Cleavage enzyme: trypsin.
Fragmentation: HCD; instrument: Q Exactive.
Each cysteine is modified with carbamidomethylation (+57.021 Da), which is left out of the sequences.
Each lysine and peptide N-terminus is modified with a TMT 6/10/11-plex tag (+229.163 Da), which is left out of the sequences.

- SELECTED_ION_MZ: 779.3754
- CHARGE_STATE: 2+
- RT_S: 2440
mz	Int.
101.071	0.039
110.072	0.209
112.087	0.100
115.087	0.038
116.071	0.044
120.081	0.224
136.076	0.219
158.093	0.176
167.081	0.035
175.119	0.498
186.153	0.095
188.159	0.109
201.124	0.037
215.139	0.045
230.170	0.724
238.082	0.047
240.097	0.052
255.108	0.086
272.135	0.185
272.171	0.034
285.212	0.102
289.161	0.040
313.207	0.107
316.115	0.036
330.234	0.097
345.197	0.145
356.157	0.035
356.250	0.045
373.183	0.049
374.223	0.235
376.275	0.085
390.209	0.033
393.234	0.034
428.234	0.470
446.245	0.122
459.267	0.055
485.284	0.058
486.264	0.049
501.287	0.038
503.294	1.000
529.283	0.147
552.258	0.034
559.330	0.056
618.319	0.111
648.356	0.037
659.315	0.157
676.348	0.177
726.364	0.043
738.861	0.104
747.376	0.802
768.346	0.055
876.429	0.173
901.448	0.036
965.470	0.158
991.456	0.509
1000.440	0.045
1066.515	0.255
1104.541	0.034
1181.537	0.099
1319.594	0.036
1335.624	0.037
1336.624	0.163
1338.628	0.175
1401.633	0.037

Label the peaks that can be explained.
[(112.09, "R-NH3 immonium"), (120.08, "F immonium"), (158.09, "y1-NH3"), (175.12, "y1"), (215.14, "int. LT"), (230.17, "cleaved tag"), (272.14, "y2-NH3"), (289.16, "y2"), (316.12, "int. AED"), (373.18, "y3-NH3"), (390.21, "y3"), (428.23, "b2-CH4SO"), (485.28, "y4-H2O"), (486.26, "y4-NH3"), (503.29, "y4"), (529.28, "b3-CH4SO"), (618.32, "y5"), (676.35, "b4-CH4SO"), (747.38, "precursor-CH4SO(2+)"), (876.43, "b6-CH4SO"), (965.47, "y8"), (991.46, "b7-CH4SO"), (1066.52, "y9"), (1104.54, "b8-CH4SO"), (1181.54, "y10")]

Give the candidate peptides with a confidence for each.
M(+15.99)DTFAEDLTNR (prob. 0.99)

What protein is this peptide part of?
WASH complex subunit 4 (Washc4, Q3UMB9), residues 426 to 436.

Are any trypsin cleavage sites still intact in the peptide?
Missed cleavages: none.